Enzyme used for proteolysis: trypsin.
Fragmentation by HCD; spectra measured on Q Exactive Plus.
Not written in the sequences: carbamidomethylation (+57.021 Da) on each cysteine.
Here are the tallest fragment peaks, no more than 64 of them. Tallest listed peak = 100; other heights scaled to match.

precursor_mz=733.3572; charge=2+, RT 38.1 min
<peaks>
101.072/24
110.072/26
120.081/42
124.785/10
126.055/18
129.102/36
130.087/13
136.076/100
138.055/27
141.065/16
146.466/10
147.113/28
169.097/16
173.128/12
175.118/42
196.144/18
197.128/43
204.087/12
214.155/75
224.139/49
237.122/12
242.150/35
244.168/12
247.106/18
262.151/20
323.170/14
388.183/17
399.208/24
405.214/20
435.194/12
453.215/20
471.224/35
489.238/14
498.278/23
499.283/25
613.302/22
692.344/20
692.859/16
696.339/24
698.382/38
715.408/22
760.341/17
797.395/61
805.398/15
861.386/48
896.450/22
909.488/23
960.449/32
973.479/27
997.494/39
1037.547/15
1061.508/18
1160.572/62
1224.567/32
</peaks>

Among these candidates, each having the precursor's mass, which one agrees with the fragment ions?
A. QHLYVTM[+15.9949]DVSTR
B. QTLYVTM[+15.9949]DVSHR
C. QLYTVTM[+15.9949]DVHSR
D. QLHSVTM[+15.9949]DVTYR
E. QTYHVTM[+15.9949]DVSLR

Option C, QLYTVTM[+15.9949]DVHSR.

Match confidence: 99%
Peak labels: {"a1": 101.072, "imm. H": 110.072, "imm. Y": 136.076, "y1": 175.118, "a2": 214.155, "b2-H2O": 224.139, "b2": 242.150, "y2": 262.151, "b3-NH3": 388.183, "y3": 399.208, "b3": 405.214, "b4-NH3": 489.238, "y4": 498.278, "y5": 613.302, "y6-CH4SO": 696.339, "y6": 760.341, "y7-CH4SO": 797.395, "y7": 861.386, "y8": 960.449, "y9": 1061.508, "y10-CH4SO": 1160.572, "y10": 1224.567}